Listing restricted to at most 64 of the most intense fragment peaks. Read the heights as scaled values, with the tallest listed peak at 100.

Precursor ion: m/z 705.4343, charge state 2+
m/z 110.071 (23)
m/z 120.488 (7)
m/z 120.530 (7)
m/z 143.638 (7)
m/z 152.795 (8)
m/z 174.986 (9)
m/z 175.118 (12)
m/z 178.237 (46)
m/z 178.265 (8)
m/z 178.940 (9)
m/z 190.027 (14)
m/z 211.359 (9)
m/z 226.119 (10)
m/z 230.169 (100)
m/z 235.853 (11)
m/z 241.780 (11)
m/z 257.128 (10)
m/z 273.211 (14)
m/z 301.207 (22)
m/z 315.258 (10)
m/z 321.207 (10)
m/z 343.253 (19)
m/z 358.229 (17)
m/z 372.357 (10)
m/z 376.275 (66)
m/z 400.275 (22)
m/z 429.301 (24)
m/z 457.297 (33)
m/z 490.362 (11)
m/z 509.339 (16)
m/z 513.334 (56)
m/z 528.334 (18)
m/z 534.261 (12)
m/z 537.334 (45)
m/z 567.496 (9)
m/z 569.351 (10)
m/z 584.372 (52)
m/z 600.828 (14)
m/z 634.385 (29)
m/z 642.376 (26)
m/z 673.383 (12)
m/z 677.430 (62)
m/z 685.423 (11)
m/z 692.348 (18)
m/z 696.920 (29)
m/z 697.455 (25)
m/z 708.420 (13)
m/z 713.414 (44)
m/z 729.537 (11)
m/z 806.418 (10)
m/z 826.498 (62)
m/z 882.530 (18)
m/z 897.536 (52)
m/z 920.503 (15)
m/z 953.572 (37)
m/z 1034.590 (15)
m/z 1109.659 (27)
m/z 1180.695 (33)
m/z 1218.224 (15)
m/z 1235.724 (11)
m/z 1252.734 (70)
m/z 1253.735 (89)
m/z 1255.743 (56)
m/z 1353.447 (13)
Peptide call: [+229.1629]-AGVANALAHK[+229.1629]
Posterior probability: 0.99
Modifications: a TMT 6/10/11-plex tag on the N-terminus and a TMT 6/10/11-plex tag on K10 | Chemical formula: C57[13C]8H110N16[15N]2O16 | Bond coverage: 9 of 9 | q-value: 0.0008
Fragment matches: whole tag at 230.169 | y1 at 376.275 | b7 at 826.498 | y2 at 513.334 | b8 at 897.536 | y3 at 584.372 | b6 at 713.414 | y7 at 953.572 | b3 at 457.297 | parent-NH3^2+ at 696.920 | y9 at 1109.659 | b5 at 642.376 | y4 at 697.455 | a3 at 429.301 | imm H at 110.071 | b1 at 301.207 | y6 at 882.530 | b4 at 528.334 | b2 at 358.229 | b9 at 1034.590 | a1 at 273.211 | a6 at 685.423

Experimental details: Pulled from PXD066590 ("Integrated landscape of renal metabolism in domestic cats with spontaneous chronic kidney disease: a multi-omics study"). Derived from Felis catus. The sample: material: kidney cortex. Protease for the digest: trypsin. Instrument = Orbitrap Fusion Lumos.